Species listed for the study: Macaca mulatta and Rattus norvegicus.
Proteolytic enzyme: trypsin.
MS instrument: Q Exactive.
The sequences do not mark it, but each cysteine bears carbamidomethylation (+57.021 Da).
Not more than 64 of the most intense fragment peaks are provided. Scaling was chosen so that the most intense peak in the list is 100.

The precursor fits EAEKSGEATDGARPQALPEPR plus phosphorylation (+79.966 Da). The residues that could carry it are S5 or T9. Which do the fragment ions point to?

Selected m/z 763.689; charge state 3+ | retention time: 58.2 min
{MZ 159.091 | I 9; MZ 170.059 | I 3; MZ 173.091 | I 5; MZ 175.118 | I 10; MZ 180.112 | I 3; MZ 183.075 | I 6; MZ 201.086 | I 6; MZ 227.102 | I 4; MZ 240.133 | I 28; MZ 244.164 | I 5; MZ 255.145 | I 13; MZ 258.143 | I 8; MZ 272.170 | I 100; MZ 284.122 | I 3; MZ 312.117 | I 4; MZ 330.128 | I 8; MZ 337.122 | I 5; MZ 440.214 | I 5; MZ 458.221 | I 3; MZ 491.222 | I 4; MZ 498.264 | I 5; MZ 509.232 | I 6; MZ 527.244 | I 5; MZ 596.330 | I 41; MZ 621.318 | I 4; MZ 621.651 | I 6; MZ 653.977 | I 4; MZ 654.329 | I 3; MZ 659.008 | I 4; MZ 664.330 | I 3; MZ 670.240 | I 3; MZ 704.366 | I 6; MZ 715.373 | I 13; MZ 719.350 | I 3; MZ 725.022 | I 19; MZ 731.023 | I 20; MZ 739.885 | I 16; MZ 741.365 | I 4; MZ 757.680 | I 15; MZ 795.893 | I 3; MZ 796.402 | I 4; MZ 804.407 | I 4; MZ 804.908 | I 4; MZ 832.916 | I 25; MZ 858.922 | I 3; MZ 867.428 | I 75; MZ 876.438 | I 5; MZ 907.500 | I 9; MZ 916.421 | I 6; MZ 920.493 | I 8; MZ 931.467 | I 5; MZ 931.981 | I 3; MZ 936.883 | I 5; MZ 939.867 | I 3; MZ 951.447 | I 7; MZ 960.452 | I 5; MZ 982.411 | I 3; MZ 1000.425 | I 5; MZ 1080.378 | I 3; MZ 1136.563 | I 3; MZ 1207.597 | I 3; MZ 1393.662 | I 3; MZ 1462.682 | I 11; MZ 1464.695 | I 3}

The modification resides on S5; written in full, EAEKS(ph)GEATDGARPQALPEPR. Compatible with y13++ at 704.366, y14++ at 739.885 and y16++ at 832.916: S5. Not compatible: T9.

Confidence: almost certain, 99%
Peak identities: 175.118: y1, 272.170: y2, 498.264: y4, 907.500: y8, 596.330: y11++, 704.366: y13++, 739.885: y14++, 804.407: y15++, 832.916: y16++, 916.421: y17++, 653.977: y18+++, 201.086: b2, 330.128: b3, 458.221: b4, 255.145: y2-NH3, 795.893: y15-NH3++, 867.428: y17-H3PO4++, 931.467: y18-H3PO4++, 183.075: b2-H2O, 312.117: b3-H2O, 440.214: b4-H2O, 527.244: b5-H3PO4, 1000.425: b10-H3PO4, 1080.378: b10-H2O, 960.452: b19-H3PO4++, 173.091: a2, 731.023: precursor-H3PO4+++, 757.680: precursor-H2O+++, 227.102: internal PE, 240.133: internal EK-H2O, 258.143: internal EK, 804.908: y15++ iso1